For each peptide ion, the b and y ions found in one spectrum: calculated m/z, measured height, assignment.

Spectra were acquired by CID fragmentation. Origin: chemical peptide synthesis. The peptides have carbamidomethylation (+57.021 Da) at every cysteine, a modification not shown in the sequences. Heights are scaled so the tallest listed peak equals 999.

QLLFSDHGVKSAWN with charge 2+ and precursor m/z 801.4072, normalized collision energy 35
242.150: 113 "b2"
319.140: 395 "y2"
355.234: 279 "b3"
381.201: 25 "y7^2"
390.177: 93 "y3"
421.214: 41 "b7^2"
477.209: 274 "y4"
499.259: 71 "b9^2"
502.302: 453 "b4"
507.244: 64 "y9^2"
550.760: 166 "y10^2"
563.306: 101 "b10^2"
589.334: 238 "b5"
605.304: 622 "y5"
606.822: 330 "b11^2"
624.294: 406 "y11^2"
642.341: 255 "b12^2"
680.836: 585 "y12^2"
704.361: 593 "b6"
704.373: 593 "y6"
735.380: 999 "b13^2"
737.378: 607 "y13^2"
761.394: 784 "y7"
841.420: 155 "b7"
898.442: 759 "b8"
898.453: 759 "y8"
997.510: 851 "b9"
1013.480: 167 "y9"
1100.512: 581 "y10"
1125.605: 393 "b10"
1212.637: 137 "b11"
1247.580: 390 "y11"
1283.674: 345 "b12"
1360.664: 147 "y12"
1469.754: 18 "b13"
1473.749: 6 "y13"

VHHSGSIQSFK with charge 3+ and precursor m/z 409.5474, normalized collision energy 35
147.113: 71 "y1"
187.600: 9 "b3^2"
191.110: 5 "y3^2"
231.116: 41 "b4^2"
237.135: 128 "b2"
255.140: 80 "y4^2"
259.627: 171 "b5^2"
294.181: 167 "y2"
303.143: 242 "b6^2"
311.682: 191 "y5^2"
355.198: 42 "y6^2"
359.685: 561 "b7^2"
374.194: 245 "b3"
381.213: 478 "y3"
383.708: 17 "y7^2"
423.714: 238 "b8^2"
427.224: 64 "y8^2"
461.226: 23 "b4"
467.230: 148 "b9^2"
495.754: 194 "y9^2"
509.272: 999 "y4"
518.247: 70 "b5"
540.765: 91 "b10^2"
564.283: 760 "y10^2"
605.279: 228 "b6"
622.356: 173 "y5"
709.388: 133 "y6"
718.363: 73 "b7"
766.409: 59 "y7"
846.422: 9 "b8"
853.441: 37 "y8"
933.454: 4 "b9"

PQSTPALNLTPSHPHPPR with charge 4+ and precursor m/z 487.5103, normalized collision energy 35
169.433: 3 "y4^3"
175.119: 2 "y1"
185.116: 6 "y3^2"
226.119: 20 "b2"
272.172: 3 "y2"
276.481: 3 "y7^3"
302.172: 48 "y5^2"
308.831: 45 "y8^3"
313.151: 5 "b3"
342.514: 16 "y9^3"
369.224: 25 "y3"
370.701: 18 "y6^2"
380.209: 29 "y10^3"
414.198: 60 "b4"
414.217: 60 "y7^2"
418.223: 188 "y11^3"
455.918: 135 "y12^3"
462.744: 917 "y8^2"
506.283: 38 "y4"
511.948: 12 "y14^3"
513.267: 999 "y9^2"
545.630: 8 "y15^3"
559.290: 1 "b16^3"
569.809: 369 "y10^2"
574.641: 16 "y16^3"
582.288: 274 "b6"
591.641: 5 "b17^3"
603.336: 8 "y5"
626.831: 311 "y11^2"
672.849: 2 "b13^2"
683.373: 23 "y12^2"
695.372: 103 "b7"
718.891: 2 "y13^2"
740.395: 1 "y6"
809.415: 147 "b8"
817.942: 3 "y15^2"
827.427: 3 "y7"
922.499: 7 "b9"
924.480: 5 "y8"
1023.547: 2 "b10"

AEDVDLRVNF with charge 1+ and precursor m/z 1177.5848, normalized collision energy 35
379.198: 2 "y3"
415.182: 4 "b4"
530.209: 7 "b5"
535.299: 29 "y4"
643.293: 12 "b6"
648.383: 999 "y5"
763.410: 25 "y6"
799.394: 68 "b7"
862.478: 308 "y7"
898.463: 46 "b8"
977.505: 204 "y8"
1012.506: 159 "b9"
1106.548: 2 "y9"